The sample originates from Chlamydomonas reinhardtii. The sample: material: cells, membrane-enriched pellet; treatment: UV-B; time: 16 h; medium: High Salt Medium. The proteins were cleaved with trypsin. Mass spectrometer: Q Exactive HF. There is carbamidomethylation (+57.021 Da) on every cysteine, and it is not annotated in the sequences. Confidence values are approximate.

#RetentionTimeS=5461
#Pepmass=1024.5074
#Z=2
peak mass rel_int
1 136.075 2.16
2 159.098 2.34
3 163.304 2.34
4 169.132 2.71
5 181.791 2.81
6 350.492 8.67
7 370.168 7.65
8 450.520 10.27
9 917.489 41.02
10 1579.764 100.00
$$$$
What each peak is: 917.489: y9 | 1579.764: y15 | 370.168: b5 | 136.075: immonium Y
Sequence: TGGGPVGYEEIAEAAFGPLGR
How sure: 60%
Runners-up: nothing close